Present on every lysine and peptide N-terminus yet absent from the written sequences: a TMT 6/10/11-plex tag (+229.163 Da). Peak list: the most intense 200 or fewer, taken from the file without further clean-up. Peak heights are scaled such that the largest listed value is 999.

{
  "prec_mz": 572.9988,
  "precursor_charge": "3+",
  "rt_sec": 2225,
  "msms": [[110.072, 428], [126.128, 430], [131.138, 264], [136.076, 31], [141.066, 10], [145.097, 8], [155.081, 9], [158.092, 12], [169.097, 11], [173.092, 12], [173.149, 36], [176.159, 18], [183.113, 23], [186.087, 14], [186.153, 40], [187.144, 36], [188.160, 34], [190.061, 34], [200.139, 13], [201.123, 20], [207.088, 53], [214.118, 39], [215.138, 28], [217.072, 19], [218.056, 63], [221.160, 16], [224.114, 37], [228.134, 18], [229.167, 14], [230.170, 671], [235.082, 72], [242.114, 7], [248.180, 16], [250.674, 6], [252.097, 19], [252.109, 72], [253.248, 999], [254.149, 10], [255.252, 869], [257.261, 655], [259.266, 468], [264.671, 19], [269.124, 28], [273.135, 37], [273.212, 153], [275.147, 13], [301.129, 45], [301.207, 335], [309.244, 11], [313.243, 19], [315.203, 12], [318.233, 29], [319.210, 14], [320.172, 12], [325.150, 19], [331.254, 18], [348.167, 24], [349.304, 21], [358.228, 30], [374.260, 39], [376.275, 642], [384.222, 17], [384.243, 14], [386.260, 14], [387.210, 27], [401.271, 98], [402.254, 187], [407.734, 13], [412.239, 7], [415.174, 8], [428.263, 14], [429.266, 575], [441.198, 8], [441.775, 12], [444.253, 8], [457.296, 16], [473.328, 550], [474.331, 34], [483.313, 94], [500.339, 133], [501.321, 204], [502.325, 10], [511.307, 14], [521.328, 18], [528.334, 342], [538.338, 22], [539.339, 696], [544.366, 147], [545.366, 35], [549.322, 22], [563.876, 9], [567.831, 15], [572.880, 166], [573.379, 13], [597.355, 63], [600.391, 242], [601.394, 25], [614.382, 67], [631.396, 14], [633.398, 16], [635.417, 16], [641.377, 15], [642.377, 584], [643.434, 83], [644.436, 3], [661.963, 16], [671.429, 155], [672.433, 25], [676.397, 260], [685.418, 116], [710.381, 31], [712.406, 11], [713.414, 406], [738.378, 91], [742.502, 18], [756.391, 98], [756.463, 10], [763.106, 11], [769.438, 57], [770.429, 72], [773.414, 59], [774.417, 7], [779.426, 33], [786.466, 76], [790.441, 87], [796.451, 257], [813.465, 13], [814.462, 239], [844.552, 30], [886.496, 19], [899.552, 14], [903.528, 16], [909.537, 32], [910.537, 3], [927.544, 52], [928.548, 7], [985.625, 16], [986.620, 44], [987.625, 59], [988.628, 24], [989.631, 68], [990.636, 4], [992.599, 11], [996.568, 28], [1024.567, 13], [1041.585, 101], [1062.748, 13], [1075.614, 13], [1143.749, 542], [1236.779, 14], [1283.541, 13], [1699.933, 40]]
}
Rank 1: AQVNATLNHYK (prob. 99%)
Modified residues: only the fixed ones | Chemical formula: C71[13C]8H127N19[15N]2O21 | Calculated monoisotopic mass: 1715.9724 Da | Mass error: +1.2 ppm | Matched intensity: 51% | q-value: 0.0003 | Protein match: Annexin (KIW84_022274, A0A9D4YC37) | Residues: 199-209 | Taxon: Pisum sativum | Neutral mass: 1715.975 Da | Order taken from the database: none
Peaks accounted for:
H immonium	110.07
tag reporter	126.13
tag reporter	131.14
Y immonium	136.08
internal AT-CO	145.10
internal AT-H2O	155.08
internal NA-CO	158.09
internal AT	173.09
internal NA	186.09
internal TL-CO	187.14
internal QV-CO	200.14
internal VN	214.12
internal TL	215.14
internal NH-CO	224.11
internal QV	228.13
intact tag	230.17
internal NH	252.11
internal HY-CO	273.14
a1+	273.21
internal HY	301.13
b1+	301.21
y1+	376.28
y4-NH3++	387.21
a2+	401.27
b2-NH3+	412.24
internal NHY	415.17
b2+	429.27
a3+	500.34
b3-NH3+	511.31
y2-H2O+	521.33
b3+	528.33
y2+	539.34
a4+	614.38
b4+	642.38
y3+	676.40
a5+	685.42
b5+	713.41
y4-NH3+	773.41
y4-NH3+ 13C	774.42
a6+	786.47
y4+	790.44
b6-H2O+	796.45
b6+	814.46
y5-NH3+	886.50
a7+	899.55
y5+	903.53
b7-H2O+	909.54
b7-H2O+ 13C	910.54
b7+	927.54
b7+ 13C	928.55
b8-NH3+	1024.57
b8+	1041.59
y7+	1075.61
Looks chimeric with: ATVVAPK, charge 2, m/z 572.38; its peaks: b2+ 402.25, y2+ 473.33, b3+ 501.32, y3+ 544.37, b4+ 600.39, y4+ 643.43, b5+ 671.43, y5+ 742.50

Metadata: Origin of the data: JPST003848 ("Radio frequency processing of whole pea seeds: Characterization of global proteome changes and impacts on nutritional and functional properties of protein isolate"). Sample from Lathyrus oleraceus subsp. oleraceus. Sample details: material: seed protein isolate. The sample was digested using trypsin. For these measurements the instrument was Q Exactive.